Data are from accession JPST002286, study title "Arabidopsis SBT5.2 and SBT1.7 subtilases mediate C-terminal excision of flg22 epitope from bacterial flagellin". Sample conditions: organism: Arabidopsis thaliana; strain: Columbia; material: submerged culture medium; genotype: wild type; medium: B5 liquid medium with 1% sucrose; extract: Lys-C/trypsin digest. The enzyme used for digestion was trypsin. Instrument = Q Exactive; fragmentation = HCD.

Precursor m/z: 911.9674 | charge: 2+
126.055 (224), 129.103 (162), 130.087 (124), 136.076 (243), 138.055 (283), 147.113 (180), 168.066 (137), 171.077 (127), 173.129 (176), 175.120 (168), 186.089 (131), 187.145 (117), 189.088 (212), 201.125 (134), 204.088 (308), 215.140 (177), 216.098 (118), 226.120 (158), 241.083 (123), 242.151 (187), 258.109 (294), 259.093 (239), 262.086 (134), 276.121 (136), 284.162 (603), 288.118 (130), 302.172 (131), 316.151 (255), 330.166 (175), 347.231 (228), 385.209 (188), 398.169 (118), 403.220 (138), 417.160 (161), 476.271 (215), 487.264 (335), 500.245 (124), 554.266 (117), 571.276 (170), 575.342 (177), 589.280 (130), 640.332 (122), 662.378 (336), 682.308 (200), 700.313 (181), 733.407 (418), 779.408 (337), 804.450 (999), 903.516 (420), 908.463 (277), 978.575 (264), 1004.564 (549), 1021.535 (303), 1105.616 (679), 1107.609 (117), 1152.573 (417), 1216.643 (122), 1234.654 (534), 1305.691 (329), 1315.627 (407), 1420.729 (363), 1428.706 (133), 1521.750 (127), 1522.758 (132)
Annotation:
804.450  y8
1105.616  y11
284.162  b3-18
1004.564  y10
1234.654  y12
903.516  y9
733.407  y7
1420.729  y14
662.378  y6
1305.691  y13
316.151  SVE internal
347.231  y3
476.271  y4
189.088  b2
385.209  b4-18
242.151  VAA internal
700.313  b7-18
147.113  y1
215.140  TL internal
575.342  y5
173.129  TV-28 internal
330.166  LTD internal
571.276  b6-18
129.103  y1-18
417.160  TDAE internal
403.220  b4
201.125  TV internal
1522.758  y15+i
302.172  b3
288.118  TDA internal
589.280  b6
171.077  b2-18
1521.750  y15
130.087  y1-17
1216.643  y12-18
187.145  TL-28 internal
Matches:
  STLTDAETTVAASVETVK [99%]
Modified residues: none
Chemical formula: C76H131N19O32
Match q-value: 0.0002
Order not shown by the fragments: S1-T2, T16-V17